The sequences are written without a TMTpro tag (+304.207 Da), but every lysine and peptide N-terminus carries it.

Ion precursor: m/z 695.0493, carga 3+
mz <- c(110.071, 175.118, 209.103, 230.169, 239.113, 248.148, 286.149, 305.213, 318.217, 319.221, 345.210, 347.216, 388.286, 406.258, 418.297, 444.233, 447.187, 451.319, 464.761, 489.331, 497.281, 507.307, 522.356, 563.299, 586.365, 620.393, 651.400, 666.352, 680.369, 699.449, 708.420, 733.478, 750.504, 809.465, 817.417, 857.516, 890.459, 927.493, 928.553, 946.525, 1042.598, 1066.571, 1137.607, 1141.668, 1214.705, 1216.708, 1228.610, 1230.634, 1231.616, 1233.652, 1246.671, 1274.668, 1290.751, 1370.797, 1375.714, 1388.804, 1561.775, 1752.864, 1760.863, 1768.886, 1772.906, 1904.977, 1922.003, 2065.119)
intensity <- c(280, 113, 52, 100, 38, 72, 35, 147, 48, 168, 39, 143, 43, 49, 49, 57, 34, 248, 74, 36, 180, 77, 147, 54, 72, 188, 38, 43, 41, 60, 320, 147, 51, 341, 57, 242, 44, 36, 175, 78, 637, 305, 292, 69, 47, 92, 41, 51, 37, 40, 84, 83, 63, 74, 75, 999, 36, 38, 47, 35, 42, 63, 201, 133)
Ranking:
* TTIIW(diox)DAHTGEAK (0.90)
PTMs: dioxidation on W5
Mass error: +0.9 ppm
Intensity explained: 39%
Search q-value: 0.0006
Measured neutral mass: 2082.126 Da
Interpreted peaks: 809.47 is y5, 708.42 is y4, 1066.57 is b6, 1137.61 is b7, 110.07 is imm H, 451.32 is y1, 620.39 is b3, 733.48 is b4, 305.21 is intact tag, 522.36 is y2, 1246.67 is a8, 1274.67 is b8, 946.53 is y6, 507.31 is b2, 1375.71 is b9, 464.76 is y6-H2O++, 406.26 is b1, 651.40 is y3, 1561.78 is b11, 447.19 is int. IW(diox)D

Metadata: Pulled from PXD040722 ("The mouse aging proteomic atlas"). Sample: Mus musculus. The sample: strain: C57BL/6J; genotype: wild type; mixed in run: ages 6, 15, 24 and 30 months. Protease used: trypsin. The spectra were recorded on Orbitrap Fusion Lumos.